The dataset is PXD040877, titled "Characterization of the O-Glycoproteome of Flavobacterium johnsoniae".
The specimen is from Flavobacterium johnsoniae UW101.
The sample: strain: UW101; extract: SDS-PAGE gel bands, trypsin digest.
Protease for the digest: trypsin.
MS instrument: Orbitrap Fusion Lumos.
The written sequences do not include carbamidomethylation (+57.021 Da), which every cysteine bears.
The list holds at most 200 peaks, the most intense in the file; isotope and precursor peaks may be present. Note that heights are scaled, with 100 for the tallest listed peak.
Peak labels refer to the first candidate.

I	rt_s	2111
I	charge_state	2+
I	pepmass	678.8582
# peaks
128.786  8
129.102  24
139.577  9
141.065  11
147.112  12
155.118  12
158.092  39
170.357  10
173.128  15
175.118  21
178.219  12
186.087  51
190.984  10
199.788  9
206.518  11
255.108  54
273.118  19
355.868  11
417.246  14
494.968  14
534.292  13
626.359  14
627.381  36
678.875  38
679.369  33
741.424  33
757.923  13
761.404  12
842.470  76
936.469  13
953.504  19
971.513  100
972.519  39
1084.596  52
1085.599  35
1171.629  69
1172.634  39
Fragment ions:
971.513  y8+
842.470  y7+
1171.629  y10+
255.108  b3-H2O+
1084.596  y9+
186.087  b2+
158.092  a2+
1172.634  y10+ M+1
972.519  y8+ M+1
627.381  y5+
1085.599  y9+ M+1
741.424  y6+
175.118  y1+
953.504  y8-H2O+
273.118  b3+
417.246  y3+
534.292  y9-NH3++
First choice: NASIETNPLLER
Certainty: confident
Other contenders: none in contention
Elemental formula: C57H97N17O21 | Error: -1.9 ppm | Explained intensity: 71% | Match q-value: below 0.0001 | From protein: Aromatic amino acid hydroxylase (Fjoh_1902, A5FIM7) | Measured neutral mass: 1355.702 Da | Residues whose order the peaks leave open: N1-A2, P8-L9, L10-E11